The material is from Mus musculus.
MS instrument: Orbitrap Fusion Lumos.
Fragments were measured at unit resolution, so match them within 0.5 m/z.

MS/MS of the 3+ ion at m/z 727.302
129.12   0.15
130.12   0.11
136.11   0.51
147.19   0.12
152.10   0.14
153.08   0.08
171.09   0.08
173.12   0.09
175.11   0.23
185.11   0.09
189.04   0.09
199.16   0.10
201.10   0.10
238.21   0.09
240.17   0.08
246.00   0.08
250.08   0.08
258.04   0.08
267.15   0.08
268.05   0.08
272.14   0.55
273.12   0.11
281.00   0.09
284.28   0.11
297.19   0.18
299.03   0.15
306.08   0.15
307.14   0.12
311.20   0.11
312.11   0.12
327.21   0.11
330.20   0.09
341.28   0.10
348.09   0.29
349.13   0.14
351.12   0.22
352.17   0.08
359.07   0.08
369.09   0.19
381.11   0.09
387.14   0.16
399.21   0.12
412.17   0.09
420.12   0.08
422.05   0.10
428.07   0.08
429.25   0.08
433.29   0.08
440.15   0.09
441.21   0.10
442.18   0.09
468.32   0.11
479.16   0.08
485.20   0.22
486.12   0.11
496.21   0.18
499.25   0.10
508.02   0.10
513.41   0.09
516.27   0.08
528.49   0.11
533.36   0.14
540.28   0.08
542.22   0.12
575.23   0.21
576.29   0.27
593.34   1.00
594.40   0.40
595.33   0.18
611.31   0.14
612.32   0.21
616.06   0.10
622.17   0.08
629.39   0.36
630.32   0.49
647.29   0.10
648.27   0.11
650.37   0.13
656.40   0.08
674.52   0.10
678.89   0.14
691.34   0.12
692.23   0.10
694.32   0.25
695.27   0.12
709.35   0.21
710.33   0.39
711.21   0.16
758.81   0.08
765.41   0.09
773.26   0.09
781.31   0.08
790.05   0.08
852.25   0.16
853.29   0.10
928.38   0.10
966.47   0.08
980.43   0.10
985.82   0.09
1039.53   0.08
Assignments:
y1 +R	175.11
y2 +H	312.11
y3 +S	399.21
y4 +P	496.21
y5 +P	593.34
y6 +T	694.32
y7 +A	765.41
y9 +NS	966.47
y12^3 +DEA	428.07
y5-NH3	576.29
b4-H3PO4	387.14
a2	189.04
y5 13C	594.40
y6 13C	695.27
Proposed peptide: ESS[Phospho]TVGGGSGDEANSATPPSHR, 0.40 / ESSTVGGGS[Phospho]GDEANSATPPSHR, 0.25 / ESST[Phospho]VGGGSGDEANSATPPSHR, 0.20 / ES[Phospho]STVGGGSGDEANSATPPSHR, 0.05
The fragments leave the site open.
Protein: Zinc finger and BTB domain-containing protein 22 (Zbtb22, Q9Z0G7)
Protein positions: 594-615
Precursor neutral mass: 2178.884 Da